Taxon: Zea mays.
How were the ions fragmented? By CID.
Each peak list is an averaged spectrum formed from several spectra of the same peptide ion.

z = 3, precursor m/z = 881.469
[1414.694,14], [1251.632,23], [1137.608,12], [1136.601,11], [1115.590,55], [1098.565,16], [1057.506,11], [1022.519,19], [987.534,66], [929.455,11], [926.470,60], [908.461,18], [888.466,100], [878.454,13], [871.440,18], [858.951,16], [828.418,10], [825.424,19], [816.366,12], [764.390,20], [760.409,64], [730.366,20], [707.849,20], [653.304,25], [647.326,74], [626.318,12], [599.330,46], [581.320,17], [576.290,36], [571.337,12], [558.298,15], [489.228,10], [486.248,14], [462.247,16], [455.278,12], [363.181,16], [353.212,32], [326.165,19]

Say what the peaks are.
363.181 (y3+); 462.247 (y4+); 576.290 (y5+); 647.326 (y6+); 760.409 (y7+); 888.466 (y8+); 987.534 (y9+); 1115.590 (y10+); 558.298 (y10++); 858.951 (y15++); 1022.519 (y18++); 455.278 (b4+); 599.330 (b6+); 825.424 (b8+); 926.470 (b9+); 1136.601 (b11+); 1251.632 (b12+); 1414.694 (b13+); 871.440 (y8-NH3+); 1098.565 (y10-NH3+); 581.320 (b6-H2O+); 908.461 (b9-H2O+); 571.337 (a6+); 326.165 (internal PID); 489.228 (internal PIDY); 653.304 (internal PETPID); 730.366 (internal PIDYIQ); 1137.608 (b11+ isotope)

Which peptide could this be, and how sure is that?
ILLDGSPETPIDYIQVQIANVESK
Estimated confidence: 99%

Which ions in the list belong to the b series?
b4, b6, b8, b9, b11, b12 and b13.